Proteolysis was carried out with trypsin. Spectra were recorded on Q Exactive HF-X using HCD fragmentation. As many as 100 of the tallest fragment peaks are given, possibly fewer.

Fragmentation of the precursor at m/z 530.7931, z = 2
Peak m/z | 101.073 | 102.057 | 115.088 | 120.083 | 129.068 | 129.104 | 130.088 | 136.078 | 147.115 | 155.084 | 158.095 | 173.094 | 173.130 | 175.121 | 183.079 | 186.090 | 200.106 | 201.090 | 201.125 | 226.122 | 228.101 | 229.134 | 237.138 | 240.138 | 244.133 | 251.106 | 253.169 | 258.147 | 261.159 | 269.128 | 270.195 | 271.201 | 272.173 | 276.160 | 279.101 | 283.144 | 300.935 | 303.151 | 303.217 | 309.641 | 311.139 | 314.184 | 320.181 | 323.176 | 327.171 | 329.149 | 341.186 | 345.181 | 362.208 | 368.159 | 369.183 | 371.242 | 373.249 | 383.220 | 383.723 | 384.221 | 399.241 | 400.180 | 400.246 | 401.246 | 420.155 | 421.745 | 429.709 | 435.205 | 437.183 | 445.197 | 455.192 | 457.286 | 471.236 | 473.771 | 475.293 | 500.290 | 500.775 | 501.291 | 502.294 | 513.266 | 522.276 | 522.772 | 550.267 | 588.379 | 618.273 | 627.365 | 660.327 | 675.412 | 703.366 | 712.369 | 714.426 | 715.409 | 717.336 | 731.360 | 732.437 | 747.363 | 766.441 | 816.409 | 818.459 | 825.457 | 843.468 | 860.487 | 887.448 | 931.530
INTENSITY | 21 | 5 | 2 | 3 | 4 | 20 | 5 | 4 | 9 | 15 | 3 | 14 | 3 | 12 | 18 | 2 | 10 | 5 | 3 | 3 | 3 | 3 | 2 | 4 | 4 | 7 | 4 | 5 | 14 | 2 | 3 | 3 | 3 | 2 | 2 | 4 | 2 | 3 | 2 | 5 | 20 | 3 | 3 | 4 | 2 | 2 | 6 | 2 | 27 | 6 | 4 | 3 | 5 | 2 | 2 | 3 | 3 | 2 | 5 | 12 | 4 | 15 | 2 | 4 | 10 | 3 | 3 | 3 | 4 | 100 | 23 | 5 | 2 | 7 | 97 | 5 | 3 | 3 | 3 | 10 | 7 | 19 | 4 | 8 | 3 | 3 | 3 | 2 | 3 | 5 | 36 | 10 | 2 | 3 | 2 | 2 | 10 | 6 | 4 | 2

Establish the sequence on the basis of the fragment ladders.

The precursor m/z of 530.7931 at charge 2+ translates to a neutral mass of 1059.572 Da.

The y-ion series, read from the C-terminus, with a start of 19.018 (water plus a proton):
y1 147.115: +128.097 = K
y2 261.159: +114.044 = N
y3 362.208: +101.049 = T
y4 475.293: +113.085 = L/I
y5 588.379: +113.086 = L/I
y6 675.412: +87.033 = S
y7 732.437: +57.025 = G
y8 860.487: +128.050 = Q
y9 931.530: +71.043 = A
Subtract the last y ion from the whole peptide (MH+): 129.05 = E

b-ion series, N-terminus onward, starting at 1.007 (a proton):
b2 201.090: +200.083 = a gap consistent with A + E
b3 329.149: +128.059 = Q

The matched peptide is EAQGSILTNK, calculated mass 1059.556 Da. The mass differences alone cannot distinguish L from I.

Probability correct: 0.99
Matched peaks: 101.073: immonium Q | 102.057: a1 | 129.104: y1-H2O | 130.088: y1-NH3 | 147.115: y1 | 173.094: a2 | 183.079: b2-H2O | 201.090: b2 | 240.138: internal-GSI-H2O | 244.133: y2-NH3 | 258.147: internal-GSI | 261.159: y2 | 311.139: b3-H2O | 329.149: b3 | 345.181: y3-NH3 | 362.208: y3 | 368.159: b4-H2O | 421.745: y8-H2O++ | 455.192: b5-H2O | 457.286: y4-H2O | 475.293: y4 | 522.276: precursor-NH3++ | 588.379: y5 | 675.412: y6 | 714.426: y7-H2O | 715.409: y7-NH3 | 732.437: y7 | 843.468: y8-NH3 | 860.487: y8 | 931.530: y9